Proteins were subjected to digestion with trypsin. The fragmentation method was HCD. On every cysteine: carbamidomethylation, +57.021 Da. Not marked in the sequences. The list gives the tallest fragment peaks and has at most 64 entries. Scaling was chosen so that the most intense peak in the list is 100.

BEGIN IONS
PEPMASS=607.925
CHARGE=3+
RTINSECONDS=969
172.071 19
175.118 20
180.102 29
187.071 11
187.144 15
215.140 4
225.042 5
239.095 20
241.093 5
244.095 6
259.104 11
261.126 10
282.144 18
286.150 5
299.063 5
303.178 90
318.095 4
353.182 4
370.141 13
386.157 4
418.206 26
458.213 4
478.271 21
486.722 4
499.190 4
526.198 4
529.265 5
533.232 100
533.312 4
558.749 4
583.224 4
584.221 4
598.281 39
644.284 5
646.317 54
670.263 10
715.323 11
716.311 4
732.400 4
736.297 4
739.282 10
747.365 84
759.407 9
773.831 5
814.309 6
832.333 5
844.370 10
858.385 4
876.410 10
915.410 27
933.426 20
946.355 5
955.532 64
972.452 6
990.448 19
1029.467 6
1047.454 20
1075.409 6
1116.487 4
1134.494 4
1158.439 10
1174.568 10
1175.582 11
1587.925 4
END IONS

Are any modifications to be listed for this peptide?
Modifications to report: none.

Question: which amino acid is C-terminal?
That is arginine (R).

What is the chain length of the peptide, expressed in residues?
It has 21 residues.

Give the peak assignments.
175.12 y1+, 303.18 y2+, 418.21 y3+, 533.23 y4+, 646.32 y5+, 747.37 y6+, 876.41 y7+, 933.43 y8+, 990.45 y9+, 1047.45 y10+, 1134.49 y11+, 172.07 b2+, 259.10 b3+, 832.33 b12+, 946.36 b14+, 1075.41 b15+, 286.15 y2-NH3+, 858.39 y7-H2O+, 915.41 y8-H2O+, 458.21 y8-H2O++, 972.45 y9-H2O+, 486.72 y9-H2O++, 1029.47 y10-H2O+, 1116.49 y11-H2O+, 558.75 y11-H2O++, 716.31 y16-H2O++, 773.83 y18-NH3++, 241.09 b3-H2O+, 526.20 b8-H2O+, 583.22 b9-H2O+, 670.26 b10-H2O+, 814.31 b12-H2O+, 1158.44 b16-H2O+, 187.07 int GE, 187.14 int TL-CO, 215.14 int TL, 244.10 int DQ

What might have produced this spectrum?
{"NGSGGGGGGSSGGGETLDDQR": "99%"}

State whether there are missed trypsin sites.
There are none.

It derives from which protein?
RNA-binding protein MEX3B (MEX3B, Q6ZN04), residues 12 to 32.

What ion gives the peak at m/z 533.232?
m/z 533.232, ion y4+, the last 4 residues (DDQR), charge 1+.

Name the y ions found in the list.
y1, y2, y3, y4, y5, y6, y7, y8, y9, y10 and y11.